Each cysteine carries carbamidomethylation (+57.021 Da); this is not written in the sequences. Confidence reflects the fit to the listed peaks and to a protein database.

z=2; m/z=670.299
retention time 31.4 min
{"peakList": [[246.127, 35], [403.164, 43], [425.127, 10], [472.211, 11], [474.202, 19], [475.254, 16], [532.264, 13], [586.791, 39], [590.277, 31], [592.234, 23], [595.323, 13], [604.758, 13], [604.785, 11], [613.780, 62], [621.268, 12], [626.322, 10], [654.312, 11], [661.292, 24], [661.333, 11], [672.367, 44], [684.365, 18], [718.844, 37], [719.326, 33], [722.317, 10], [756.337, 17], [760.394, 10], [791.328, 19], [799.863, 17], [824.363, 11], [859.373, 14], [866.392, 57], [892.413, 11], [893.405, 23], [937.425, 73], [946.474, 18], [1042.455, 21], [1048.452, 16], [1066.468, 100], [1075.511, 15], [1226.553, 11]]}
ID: CIEAFEDEQAK
Est. probability: 99%
PTMs: only the fixed ones
Chemical formula: C56H86N14O22S
Theoretical neutral mass: 1338.5762 Da
Neutral mass: 1338.583 Da
Fragment assignments:
1066.468  y(9)
937.425  y(8)
866.392  y(7)
403.164  b(3)
246.127  a(2)
719.326  y(6)
590.277  y(5)
661.292  precursor-H2O++
474.202  b(4)
1048.452  y(9)-H2O
475.254  y(4)
621.268  b(5)

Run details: Sample origin: Adineta vaga. Experimental condition: material: whole animal soluble protein extract. Digest: trypsin. Data were collected on timsTOF Pro.